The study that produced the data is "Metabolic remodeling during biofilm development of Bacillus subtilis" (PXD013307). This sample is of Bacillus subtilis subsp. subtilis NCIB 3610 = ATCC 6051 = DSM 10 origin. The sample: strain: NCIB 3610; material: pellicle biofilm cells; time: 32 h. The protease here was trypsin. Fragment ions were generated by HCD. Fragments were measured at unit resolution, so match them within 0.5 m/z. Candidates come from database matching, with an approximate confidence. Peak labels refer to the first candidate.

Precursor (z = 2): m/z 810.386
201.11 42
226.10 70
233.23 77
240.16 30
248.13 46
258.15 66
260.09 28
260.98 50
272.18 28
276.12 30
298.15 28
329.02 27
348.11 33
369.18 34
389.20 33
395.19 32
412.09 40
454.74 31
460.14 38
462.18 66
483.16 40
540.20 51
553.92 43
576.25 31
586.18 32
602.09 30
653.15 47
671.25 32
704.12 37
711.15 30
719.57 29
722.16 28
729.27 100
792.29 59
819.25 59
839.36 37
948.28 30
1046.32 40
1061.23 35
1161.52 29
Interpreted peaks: 248.13 [y2+ +TK], 540.20 [y4+ +YE], 653.15 [y5+ +I], 839.36 [y6+ +W], 348.11 [b3-H2O+]
Candidates, best first:
#1 DSYTSNIWIYETK: 90%
Chemical formula: C74H106N16O25
Calculated mass: 1618.7515 Da
Share of listed intensity explained: 13%
Protein match: Uncharacterized peptidase YuxL (yuxL, P39839)
Location: 40-52
Precursor neutral mass: 1618.757 Da
Order not fixed by the main ion series: D1-I7, Y10-E11, T12-K13